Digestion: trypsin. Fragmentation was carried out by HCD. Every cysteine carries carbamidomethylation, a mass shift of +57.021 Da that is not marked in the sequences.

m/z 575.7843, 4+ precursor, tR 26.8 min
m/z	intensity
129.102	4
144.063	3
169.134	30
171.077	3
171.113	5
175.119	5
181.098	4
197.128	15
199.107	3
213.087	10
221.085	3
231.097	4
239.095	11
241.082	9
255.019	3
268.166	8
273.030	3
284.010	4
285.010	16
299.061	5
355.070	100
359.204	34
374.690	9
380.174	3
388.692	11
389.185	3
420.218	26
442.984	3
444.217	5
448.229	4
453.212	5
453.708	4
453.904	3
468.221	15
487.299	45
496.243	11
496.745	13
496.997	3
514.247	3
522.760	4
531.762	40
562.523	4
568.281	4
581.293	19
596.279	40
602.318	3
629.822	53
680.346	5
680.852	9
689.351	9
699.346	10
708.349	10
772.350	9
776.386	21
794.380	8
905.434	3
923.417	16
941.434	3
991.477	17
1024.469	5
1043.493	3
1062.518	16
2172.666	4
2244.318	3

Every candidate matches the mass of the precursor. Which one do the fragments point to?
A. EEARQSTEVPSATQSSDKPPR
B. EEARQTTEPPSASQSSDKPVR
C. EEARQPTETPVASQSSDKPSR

The peptide is EEARQPTETPVASQSSDKPSR (C).

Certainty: firm, 99%
Explained peaks:
* 175.119 = y1
* 359.204 = y3
* 487.299 = y4
* 602.318 = y5
* 689.351 = y6
* 776.386 = y7
* 388.692 = y7^2
* 991.477 = y9
* 496.243 = y9^2
* 1062.518 = y10
* 531.762 = y10^2
* 581.293 = y11^2
* 629.822 = y12^2
* 420.218 = y12^3
* 680.346 = y13^2
* 453.904 = y13^3
* 941.434 = b8
* 444.217 = y8-17^2
* 522.760 = y10-18^2
* 241.082 = b2-18
* 468.221 = b4-18
* 596.279 = b5-18
* 794.380 = b7-18
* 923.417 = b8-18
* 1024.469 = b9-18
* 231.097 = a2
* 169.134 = internal-PV-28
* 171.113 = internal-VA
* 181.098 = internal-PT-18
* 197.128 = internal-PV
* 199.107 = internal-PT
* 268.166 = internal-PVA
* 496.745 = y9^2+i